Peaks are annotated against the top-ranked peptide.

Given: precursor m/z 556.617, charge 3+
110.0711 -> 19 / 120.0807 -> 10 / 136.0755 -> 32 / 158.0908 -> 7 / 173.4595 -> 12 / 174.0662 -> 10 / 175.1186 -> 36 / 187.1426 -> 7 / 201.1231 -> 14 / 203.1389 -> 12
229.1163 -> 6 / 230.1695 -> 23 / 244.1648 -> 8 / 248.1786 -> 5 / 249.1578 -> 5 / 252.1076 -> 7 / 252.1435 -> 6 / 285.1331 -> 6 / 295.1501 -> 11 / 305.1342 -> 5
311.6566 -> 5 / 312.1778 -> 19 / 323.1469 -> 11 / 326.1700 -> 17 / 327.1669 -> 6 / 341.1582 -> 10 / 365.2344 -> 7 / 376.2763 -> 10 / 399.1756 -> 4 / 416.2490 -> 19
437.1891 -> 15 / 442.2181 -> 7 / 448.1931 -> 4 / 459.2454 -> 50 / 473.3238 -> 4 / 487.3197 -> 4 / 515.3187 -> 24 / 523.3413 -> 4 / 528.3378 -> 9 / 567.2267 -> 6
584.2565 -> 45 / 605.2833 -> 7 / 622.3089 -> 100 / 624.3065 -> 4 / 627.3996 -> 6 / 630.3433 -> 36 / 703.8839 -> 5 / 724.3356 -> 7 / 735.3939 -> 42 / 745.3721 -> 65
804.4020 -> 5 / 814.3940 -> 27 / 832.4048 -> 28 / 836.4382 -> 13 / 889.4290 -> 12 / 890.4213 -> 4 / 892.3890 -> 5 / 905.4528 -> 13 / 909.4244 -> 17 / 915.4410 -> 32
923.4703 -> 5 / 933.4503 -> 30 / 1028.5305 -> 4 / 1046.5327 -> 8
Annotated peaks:
175.1186,y1 +R
312.1778,y2 +H
459.2454,y3 +F
622.3089,y4 +Y
311.6566,y4^2
735.3939,y5 +L
836.4382,y6 +T
923.4703,y7 +S
416.2490,b1 +(tmt)-W
515.3187,b2 +V
630.3433,b3 +D
745.3721,b4 +D
832.4048,b5 +S
933.4503,b6 +T
1046.5327,b7 +L
158.0908,y1-NH3
295.1501,y2-NH3
442.2181,y3-NH3
605.2833,y4-NH3
905.4528,y7-H2O
814.3940,b5-H2O
915.4410,b6-H2O
1028.5305,b7-H2O
487.3197,a2
285.1331,internal FH
110.0711,imm(H)
120.0807,imm(F)
136.0755,imm(Y)
230.1695,whole tag
Candidate: (tmt)-WVDDSTLYFHR
Estimated confidence: confident
Bonds covered: 10 of 10 | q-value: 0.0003 | Protein match: (thale cress) hypothetical protein (At1g21670, A0A178WNC1) | Organism: Arabidopsis thaliana

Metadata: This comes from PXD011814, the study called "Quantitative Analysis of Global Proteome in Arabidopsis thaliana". Sample from Arabidopsis thaliana. Conditions of this sample: material: seedling. Proteolysis: trypsin. Instrument: Q Exactive (fragmentation by HCD).